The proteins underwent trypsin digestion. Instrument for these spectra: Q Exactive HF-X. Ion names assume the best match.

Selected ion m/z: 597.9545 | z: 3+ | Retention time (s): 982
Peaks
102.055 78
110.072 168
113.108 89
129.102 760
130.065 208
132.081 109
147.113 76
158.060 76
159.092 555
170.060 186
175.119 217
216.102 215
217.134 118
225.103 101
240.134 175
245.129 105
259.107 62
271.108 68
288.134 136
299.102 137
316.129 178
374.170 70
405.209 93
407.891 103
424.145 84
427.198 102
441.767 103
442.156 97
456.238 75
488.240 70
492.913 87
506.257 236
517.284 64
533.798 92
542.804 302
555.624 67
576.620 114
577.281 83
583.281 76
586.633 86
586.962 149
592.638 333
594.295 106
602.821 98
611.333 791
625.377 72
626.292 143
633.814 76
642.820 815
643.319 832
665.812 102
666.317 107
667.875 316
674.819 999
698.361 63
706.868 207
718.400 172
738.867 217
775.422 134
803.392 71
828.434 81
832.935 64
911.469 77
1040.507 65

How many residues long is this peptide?
It contains 13 residues.

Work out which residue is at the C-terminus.
The residue is arginine (R).

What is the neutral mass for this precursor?
From (m/z − 1.00728) × 3 we get 1790.842 Da.

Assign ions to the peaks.
  175.119 y1 +R
  405.209 y3 +TE
  506.257 y4 +T
  643.319 y5 +H
  828.434 y6 +K(+57.02)
  488.240 y7^2 +M(+15.99)
  626.292 y9^2 +FE
  674.819 y10^2 +P
  738.867 y11^2 +K
  492.913 y11^3
  803.392 y12^2 +E
  316.129 b2 +WE
  911.469 y7-CH4SO
  456.238 y7-CH4SO^2
  1040.507 y8-CH4SO
  594.295 y9-CH4SO^2
  642.820 y10-CH4SO^2
  665.812 y10-H2O^2
  706.868 y11-CH4SO^2
  427.198 b3-NH3
  288.134 a2
  576.620 prec-CH4SO^3
  374.170 internal PFE
  102.055 imm. E
  110.072 imm. H
  159.092 imm. W
  666.317 y10-H2O^2+i

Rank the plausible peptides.
WEKPFEM(+15.99)K(+57.02)HTTER - probable, 90%